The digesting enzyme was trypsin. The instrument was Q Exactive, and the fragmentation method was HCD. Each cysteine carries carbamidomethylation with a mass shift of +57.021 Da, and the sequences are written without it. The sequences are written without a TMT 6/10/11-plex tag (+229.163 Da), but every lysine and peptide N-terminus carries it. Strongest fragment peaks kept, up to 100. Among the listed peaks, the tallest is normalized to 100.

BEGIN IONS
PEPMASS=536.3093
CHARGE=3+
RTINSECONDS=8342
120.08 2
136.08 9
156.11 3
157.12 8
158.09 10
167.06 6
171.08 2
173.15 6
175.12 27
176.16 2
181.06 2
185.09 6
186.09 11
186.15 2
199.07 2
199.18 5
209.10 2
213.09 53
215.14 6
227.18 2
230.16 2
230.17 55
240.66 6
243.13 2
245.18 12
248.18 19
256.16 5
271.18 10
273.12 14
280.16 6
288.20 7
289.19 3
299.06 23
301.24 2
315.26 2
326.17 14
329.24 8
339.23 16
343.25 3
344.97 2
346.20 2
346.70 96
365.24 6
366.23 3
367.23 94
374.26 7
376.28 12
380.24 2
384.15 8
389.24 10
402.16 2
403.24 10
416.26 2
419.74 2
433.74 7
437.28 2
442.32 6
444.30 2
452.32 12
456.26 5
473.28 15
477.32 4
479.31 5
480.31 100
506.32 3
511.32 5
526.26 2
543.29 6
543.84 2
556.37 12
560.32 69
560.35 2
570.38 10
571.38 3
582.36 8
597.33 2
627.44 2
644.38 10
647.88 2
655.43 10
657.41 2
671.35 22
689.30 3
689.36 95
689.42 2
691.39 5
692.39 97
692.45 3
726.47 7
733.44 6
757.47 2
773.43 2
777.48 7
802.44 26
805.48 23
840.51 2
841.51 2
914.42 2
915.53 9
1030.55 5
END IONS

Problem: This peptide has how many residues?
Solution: Residues: 12.

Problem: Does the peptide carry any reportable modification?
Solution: Negative.

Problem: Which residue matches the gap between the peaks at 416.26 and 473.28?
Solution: A gap of 57.02 fits glycine (G), residue mass 57.02.

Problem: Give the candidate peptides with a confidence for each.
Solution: HLPDLIESGQLR
Est. probability: 99%

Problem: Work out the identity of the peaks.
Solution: y1-17 = 158.09 | y1 = 175.12 | internal PD-28 = 185.09 | internal GQ = 186.09 | internal LI-28 = 199.18 | internal PD = 213.09 | internal IE-28 = 215.14 | internal LI = 227.18 | whole tag = 230.17 | b2(2+) = 240.66 | internal IE = 243.13 | y2-17 = 271.18 | internal SGQ = 273.12 | y2 = 288.20 | b3(2+) = 289.19 | internal LPD = 326.17 | a1 = 339.23 | b4(2+) = 346.70 | b1 = 367.23 | internal ESGQ = 402.16 | b5(2+) = 403.24 | y3 = 416.26 | a2 = 452.32 | y4-17 = 456.26 | y4 = 473.28 | b2 = 480.31 | y5-17 = 543.29 | y5 = 560.32 | y6-18 = 671.35 | y6 = 689.36 | b4 = 692.39 | a5 = 777.48 | y7 = 802.44 | b5 = 805.48 | y8 = 915.53 | y9 = 1030.55